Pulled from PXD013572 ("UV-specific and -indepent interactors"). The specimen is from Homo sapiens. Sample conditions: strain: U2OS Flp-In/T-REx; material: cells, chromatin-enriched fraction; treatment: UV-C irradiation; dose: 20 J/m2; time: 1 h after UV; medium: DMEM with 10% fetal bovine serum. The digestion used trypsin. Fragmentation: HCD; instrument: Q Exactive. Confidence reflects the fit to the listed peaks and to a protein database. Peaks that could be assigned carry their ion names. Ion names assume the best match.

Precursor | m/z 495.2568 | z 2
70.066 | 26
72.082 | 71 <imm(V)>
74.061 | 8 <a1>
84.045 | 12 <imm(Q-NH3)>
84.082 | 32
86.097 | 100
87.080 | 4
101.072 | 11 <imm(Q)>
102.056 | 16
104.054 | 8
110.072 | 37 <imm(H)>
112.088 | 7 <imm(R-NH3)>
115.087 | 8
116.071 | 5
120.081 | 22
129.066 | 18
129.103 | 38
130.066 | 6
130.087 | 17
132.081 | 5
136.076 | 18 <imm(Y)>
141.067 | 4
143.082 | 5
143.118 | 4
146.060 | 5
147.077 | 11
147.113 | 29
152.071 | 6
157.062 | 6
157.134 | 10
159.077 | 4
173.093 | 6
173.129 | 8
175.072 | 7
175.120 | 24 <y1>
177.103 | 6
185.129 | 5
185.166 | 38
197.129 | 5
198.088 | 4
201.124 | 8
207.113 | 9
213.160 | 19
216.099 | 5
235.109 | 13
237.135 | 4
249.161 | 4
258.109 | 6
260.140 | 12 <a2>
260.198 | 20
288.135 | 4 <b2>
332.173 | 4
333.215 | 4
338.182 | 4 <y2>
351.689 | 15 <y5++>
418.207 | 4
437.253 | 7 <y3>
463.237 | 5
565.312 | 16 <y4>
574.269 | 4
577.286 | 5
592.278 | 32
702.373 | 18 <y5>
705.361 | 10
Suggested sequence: TWHQVYR
Probability: 80%